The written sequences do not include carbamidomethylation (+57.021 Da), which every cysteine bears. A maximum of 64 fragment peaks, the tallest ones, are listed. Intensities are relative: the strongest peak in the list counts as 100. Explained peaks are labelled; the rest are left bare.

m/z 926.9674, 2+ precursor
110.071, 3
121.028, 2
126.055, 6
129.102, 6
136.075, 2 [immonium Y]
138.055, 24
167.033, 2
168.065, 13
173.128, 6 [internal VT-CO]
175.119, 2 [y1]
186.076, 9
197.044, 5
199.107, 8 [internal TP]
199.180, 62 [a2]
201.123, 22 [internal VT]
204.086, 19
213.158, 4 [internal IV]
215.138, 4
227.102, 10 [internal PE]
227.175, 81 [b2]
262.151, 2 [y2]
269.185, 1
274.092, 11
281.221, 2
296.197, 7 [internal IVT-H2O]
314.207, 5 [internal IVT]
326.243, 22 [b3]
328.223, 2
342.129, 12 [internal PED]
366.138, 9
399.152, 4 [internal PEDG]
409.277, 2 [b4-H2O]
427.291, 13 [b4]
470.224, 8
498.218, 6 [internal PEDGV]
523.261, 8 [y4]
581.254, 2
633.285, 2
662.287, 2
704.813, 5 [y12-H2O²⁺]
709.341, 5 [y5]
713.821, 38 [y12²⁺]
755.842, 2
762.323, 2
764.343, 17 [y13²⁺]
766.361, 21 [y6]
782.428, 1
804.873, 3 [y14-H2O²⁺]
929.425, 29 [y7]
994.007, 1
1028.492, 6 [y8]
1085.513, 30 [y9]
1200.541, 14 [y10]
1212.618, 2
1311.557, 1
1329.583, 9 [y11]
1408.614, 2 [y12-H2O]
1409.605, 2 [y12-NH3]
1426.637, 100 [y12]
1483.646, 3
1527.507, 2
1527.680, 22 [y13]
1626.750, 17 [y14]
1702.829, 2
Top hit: IIVTPEDGVYGWNFSR [secure, 99%]
PTMs: none
Formula: C86H125N21O25
Calculated mass: 1851.9155 Da
Matched intensity: 80%
Bond coverage: 13 of 15
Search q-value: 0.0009
Protein match: Pantetheinase (VNN1, F6Z129)
Residues: 75-90
Order not fixed by the main ion series: N13-F14

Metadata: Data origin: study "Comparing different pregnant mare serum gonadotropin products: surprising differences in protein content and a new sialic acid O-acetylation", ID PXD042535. The biological source of the sample is Equus caballus. Peptides were generated by digestion with trypsin. Note that the instrument was Q Exactive.